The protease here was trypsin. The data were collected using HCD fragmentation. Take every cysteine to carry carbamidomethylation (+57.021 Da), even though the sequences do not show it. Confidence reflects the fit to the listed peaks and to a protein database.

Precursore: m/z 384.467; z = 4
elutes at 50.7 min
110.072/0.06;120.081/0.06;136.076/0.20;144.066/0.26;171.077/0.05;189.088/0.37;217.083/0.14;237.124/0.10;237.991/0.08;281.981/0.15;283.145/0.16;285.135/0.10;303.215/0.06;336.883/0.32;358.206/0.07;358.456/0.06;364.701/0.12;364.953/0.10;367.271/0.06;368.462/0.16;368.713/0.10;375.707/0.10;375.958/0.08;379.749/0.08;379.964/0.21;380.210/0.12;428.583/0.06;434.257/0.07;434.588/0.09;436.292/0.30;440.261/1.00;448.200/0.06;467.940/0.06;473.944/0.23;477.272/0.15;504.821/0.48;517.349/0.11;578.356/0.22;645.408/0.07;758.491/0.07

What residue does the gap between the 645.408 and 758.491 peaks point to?
The residue matching the gap of 113.083 is leucine or isoleucine (L/I), residue mass 113.084.

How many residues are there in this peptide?
The peptide has 12 residues.

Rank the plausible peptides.
DTYFHLLQTLKR (0.99)

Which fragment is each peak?
  110.07 Imm-H
  120.08 Imm-F
  136.08 Imm-Y
  189.09 a2
  217.08 b2
  285.14 internal-FH
  303.22 y2
  336.88 y8+++
  379.75 y6++
  379.96 parent-H2O++++
  380.21 parent-NH3++++
  436.29 y7++
  440.26 y10+++
  448.20 internal-YFH
  473.94 y11+++
  504.82 y8++
  517.35 y4
  578.36 y9++
  645.41 y5
  758.49 y6